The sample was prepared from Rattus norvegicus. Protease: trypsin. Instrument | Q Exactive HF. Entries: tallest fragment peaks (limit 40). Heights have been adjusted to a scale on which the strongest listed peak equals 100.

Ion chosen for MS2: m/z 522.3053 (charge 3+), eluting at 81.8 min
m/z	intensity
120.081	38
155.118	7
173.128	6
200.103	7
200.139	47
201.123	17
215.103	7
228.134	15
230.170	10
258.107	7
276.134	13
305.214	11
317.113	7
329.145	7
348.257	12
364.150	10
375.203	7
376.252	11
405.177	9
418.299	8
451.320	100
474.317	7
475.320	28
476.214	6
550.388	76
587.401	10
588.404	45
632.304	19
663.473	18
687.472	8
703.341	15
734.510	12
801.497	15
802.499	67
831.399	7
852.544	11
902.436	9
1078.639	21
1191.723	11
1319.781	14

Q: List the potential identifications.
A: {"NIFQEAQALVK[+304.2071]": "very high"}

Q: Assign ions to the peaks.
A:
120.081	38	imm. F
155.118	7	?
173.128	6	?
200.103	7	internal-AQ
200.139	47	a2+
201.123	17	?
215.103	7	?
228.134	15	b2+
230.170	10	?
258.107	7	internal-QE
276.134	13	internal-FQ
305.214	11	whole tag
317.113	7	?
329.145	7	internal-QEA
348.257	12	?
364.150	10	?
375.203	7	b3+
376.252	11	?
405.177	9	internal-FQE
418.299	8	?
451.320	100	y1+
474.317	7	?
475.320	28	?
476.214	6	internal-FQEA
550.388	76	y2+
587.401	10	?
588.404	45	?
632.304	19	b5+
663.473	18	y3+
687.472	8	?
703.341	15	b6+
734.510	12	y4+
801.497	15	?
802.499	67	?
831.399	7	b7+
852.544	11	?
902.436	9	b8+
1078.639	21	?
1191.723	11	?
1319.781	14	?

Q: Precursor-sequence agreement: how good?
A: The calculated m/z is 522.3055, so the error is -0.3 ppm.